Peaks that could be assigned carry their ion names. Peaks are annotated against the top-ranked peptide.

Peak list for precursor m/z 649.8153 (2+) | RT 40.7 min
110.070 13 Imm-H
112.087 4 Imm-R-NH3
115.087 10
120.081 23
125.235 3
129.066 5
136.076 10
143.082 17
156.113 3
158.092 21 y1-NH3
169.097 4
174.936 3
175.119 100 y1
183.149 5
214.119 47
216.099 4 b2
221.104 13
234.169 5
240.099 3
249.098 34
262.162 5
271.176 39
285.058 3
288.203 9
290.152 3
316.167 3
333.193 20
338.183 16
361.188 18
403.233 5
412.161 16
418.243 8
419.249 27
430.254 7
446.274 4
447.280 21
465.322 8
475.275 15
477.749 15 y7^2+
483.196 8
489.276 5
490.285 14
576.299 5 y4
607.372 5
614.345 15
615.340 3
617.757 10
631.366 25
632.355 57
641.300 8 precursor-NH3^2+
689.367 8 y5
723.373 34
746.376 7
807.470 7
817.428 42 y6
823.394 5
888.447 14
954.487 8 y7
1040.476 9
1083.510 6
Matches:
1. NTEHQIQSWR (prob. 99%)
PTMs: none; Formula: C55H83N19O18; Explained intensity: 26%; Bonds covered: 6 of 9; Source protein: GH27858p (Dmel\CG3345, Q9VPM3); Residues: 276-285; Taxon: Drosophila melanogaster

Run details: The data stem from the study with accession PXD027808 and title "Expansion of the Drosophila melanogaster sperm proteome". Sample origin: Drosophila melanogaster. The sample: strain: w1118; material: sperm from seminal vesicles; time: 7 days old; medium: cornmeal medium. Protease: trypsin. The measurements were made on Q Exactive.